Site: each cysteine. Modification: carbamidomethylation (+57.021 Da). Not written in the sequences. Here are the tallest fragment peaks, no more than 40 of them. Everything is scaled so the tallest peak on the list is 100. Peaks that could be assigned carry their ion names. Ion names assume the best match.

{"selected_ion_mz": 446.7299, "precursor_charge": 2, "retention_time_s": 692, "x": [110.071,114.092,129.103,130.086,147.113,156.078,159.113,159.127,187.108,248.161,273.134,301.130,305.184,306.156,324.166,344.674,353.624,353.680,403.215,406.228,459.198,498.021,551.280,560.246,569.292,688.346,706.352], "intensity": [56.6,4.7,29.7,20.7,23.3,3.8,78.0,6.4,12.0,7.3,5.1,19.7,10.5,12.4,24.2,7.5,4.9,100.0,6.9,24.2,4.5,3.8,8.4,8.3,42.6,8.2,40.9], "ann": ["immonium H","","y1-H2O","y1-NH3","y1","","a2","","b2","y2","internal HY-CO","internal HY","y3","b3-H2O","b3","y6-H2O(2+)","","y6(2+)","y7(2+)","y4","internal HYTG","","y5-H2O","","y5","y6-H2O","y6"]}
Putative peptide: SVHYTGTK
Probability correct: 0.99
Lower-ranked matches: n/a
Modifications: none
Elemental formula: C39H61N11O13
Precursor mass error: +0.2 ppm
Matched intensity: 94%
Bond coverage: 7 of 7
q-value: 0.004
Observed mass: 891.445 Da
Residues the ladder does not order: none

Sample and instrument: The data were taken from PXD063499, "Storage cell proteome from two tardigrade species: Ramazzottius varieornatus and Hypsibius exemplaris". Organisms in this study: Ramazzottius varieornatus and Hypsibius exemplaris. Experimental condition: material: storage cells; treatment: starved 48 h. Digestion protease: trypsin. MS2 spectra: HCD, acquired on Orbitrap Exploris 480.